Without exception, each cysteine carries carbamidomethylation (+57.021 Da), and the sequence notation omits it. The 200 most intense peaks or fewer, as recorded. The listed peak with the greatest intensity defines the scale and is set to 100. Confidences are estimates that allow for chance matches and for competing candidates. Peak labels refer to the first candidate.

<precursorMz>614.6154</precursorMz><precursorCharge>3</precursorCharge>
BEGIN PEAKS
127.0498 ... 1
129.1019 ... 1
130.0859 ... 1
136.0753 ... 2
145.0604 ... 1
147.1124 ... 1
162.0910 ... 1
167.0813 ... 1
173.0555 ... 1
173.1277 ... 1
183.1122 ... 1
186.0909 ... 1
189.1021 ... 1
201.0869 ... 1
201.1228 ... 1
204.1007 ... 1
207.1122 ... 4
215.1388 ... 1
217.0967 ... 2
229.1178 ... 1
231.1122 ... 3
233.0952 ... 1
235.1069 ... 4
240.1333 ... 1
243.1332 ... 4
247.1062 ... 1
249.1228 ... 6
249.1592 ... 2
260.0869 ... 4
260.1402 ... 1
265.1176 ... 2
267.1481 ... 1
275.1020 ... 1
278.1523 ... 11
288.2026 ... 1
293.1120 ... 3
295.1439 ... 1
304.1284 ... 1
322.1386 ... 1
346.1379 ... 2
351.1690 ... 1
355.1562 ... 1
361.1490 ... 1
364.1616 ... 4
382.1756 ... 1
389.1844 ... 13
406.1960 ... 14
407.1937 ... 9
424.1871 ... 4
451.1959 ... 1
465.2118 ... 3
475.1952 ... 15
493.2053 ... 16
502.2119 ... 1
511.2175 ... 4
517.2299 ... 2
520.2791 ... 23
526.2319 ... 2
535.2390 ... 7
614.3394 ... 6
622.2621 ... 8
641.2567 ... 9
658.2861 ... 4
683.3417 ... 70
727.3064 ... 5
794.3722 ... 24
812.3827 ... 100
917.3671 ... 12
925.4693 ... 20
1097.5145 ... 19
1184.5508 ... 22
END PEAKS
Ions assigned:
* 127.0498 = internal SG-18
* 129.1019 = y1-18
* 130.0859 = y1-17
* 136.0753 = Imm-Y
* 145.0604 = internal SG
* 147.1124 = y1
* 173.0555 = internal GD
* 201.1228 = internal DI-28
* 204.1007 = y3(2+)
* 207.1122 = internal FS-28
* 215.1388 = internal IE-28
* 217.0967 = internal FS-18
* 229.1178 = internal DI
* 235.1069 = internal FS
* 243.1332 = internal IE
* 249.1228 = a2
* 260.0869 = internal SGD
* 260.1402 = y2-18
* 265.1176 = internal EY-28
* 267.1481 = internal FF-28
* 275.1020 = internal EY-18
* 278.1523 = y2
* 293.1120 = internal EY
* 295.1439 = internal FF
* 304.1284 = internal SFS-18
* 322.1386 = internal SFS
* 364.1616 = internal FFS-18
* 382.1756 = internal FFS
* 389.1844 = y3-18
* 406.1960 = internal IEY
* 407.1937 = y3
* 424.1871 = b3
* 493.2053 = b4-18
* 511.2175 = b4
* 520.2791 = y4
* 535.2390 = internal EYLE
* 658.2861 = b5
* 683.3417 = y5
* 727.3064 = b6-18
* 794.3722 = y6-18
* 812.3827 = y6
* 917.3671 = b8
* 925.4693 = y7
* 1097.5145 = y9
* 1184.5508 = y10
Peptide candidates:
  EFFSFSGDIEYLEMK (99%)
Elemental formula: C86H120N16O27S
Precursor error: +0.8 ppm
Bond coverage: 11 of 14
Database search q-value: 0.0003
Order not fixed by the main ion series: E1-F3, G7-D8

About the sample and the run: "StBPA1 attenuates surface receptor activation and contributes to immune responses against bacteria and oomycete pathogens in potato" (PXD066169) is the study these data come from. Origin (species): Solanum tuberosum. Sample conditions: material: recombinant protein (GST-StBPA) in vitro kinase reaction; treatment: MBP-StBAK1 kinase domain. The proteins had been digested by trypsin. Mass spectrometer: Q Exactive.